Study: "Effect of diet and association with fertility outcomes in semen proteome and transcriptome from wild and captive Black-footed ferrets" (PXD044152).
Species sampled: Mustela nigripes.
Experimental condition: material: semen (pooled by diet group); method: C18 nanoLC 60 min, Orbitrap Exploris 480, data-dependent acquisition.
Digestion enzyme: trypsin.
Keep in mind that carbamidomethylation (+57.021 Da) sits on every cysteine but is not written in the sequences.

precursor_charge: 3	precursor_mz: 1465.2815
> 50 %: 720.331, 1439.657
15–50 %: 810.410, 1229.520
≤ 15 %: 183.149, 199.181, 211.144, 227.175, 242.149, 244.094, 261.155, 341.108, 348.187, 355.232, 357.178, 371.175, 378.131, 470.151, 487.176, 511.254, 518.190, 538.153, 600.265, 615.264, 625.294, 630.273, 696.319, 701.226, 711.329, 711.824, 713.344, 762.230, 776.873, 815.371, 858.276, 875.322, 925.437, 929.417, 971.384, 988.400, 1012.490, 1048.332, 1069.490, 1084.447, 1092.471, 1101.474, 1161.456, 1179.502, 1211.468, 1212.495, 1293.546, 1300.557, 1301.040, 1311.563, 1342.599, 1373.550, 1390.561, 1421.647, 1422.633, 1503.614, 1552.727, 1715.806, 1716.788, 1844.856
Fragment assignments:
mz,ion
261.155,y2 +NK
348.187,y3 +S
511.254,y4 +Y
625.294,y5 +N
810.410,y7 +GK
925.437,y8 +D
1069.490,y10 +GS
1229.520,y11 +C
615.264,y11²⁺
1342.599,y12 +L
1439.657,y13 +P
720.331,y13²⁺
1552.727,y14 +I
776.873,y14²⁺
1715.806,y15 +Y
1844.856,y16 +E
227.175,b2 +IL
355.232,b3 +Q
713.344,b6 +DNE
988.400,b8 +CD
1390.561,b11 +IEC
1212.495,y11-NH3
1421.647,y13-H2O
1422.633,y13-NH3
711.329,y13-H2O²⁺
711.824,y13-NH3²⁺
696.319,b6-NH3
971.384,b8-NH3
199.181,a2
183.149,int(IP-CO)
211.144,int(IP)
242.149,int(LQ)
244.094,int(QD)
357.178,int(LQD)
371.175,int(PLC)
487.176,int(QDNE)
518.190,int(ECDI)
Plausible peptides:
1) ILQDNECDIECLQYSEM(ox)CTMEYIPLCGSDGKNYSNK | uncertain
2) ILQDNECDIECLQYSEMCTM(ox)EYIPLCGSDGKNYSNK | uncertain
Neutral mass: 4392.823 Da